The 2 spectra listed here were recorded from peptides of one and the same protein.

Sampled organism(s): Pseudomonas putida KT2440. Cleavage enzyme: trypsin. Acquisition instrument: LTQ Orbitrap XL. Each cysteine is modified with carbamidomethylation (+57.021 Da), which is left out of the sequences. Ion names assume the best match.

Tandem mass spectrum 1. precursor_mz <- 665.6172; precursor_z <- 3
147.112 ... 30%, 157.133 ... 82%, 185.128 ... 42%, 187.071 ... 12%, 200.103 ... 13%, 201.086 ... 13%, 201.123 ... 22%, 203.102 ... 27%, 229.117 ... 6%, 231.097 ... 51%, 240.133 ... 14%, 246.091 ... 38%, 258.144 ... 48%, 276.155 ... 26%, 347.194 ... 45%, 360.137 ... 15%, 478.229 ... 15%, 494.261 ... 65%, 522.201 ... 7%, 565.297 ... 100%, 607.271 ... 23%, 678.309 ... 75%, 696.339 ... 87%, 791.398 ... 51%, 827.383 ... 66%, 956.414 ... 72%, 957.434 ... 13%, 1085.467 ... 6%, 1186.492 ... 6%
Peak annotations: {"147.112": "y1", "276.155": "y2", "347.194": "y3", "494.261": "y4", "565.297": "y5", "696.339": "y6", "827.383": "y7", "956.414": "y8", "1085.467": "y9", "1186.492": "y10", "246.091": "b2", "522.201": "b4", "258.144": "y2-H2O", "201.086": "int. AE", "201.123": "int. VT", "203.102": "int. TE-CO", "231.097": "int. TE", "360.137": "int. TEE"}
Putative peptide: MNFEMGVTEEMMAFAEK
Probability correct: 99%

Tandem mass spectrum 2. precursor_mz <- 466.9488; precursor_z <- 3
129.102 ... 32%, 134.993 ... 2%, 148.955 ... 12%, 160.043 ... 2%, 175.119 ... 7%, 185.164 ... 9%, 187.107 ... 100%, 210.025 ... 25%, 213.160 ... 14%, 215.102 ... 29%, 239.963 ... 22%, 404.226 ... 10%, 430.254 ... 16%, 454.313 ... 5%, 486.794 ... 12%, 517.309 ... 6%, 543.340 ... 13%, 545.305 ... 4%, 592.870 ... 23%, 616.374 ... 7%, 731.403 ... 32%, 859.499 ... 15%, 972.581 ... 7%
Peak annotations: {"175.119": "y1", "404.226": "y3", "517.309": "y4", "616.374": "y5", "731.403": "y6", "859.499": "y7", "430.254": "y7²⁺", "972.581": "y8", "486.794": "y8²⁺", "543.340": "y9²⁺", "592.870": "y10²⁺", "215.102": "b2", "187.107": "a2", "185.164": "int. VL-CO", "213.160": "int. VL"}
Putative peptide: DVVLLKDVLQTR
Probability correct: 90%
Other contenders: DVLVLKDVLQTR (confidence 10%)
More than one sequence is compatible with the scan.

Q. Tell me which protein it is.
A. Pyridoxine 5'-phosphate synthase (pdxJ, Q88MY2).

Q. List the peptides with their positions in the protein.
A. DVVLLKDVLQTR (60-71), MNFEMGVTEEMMAFAEK (72-88).

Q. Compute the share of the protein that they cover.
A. Covered: 29 of 246 residues = 12%.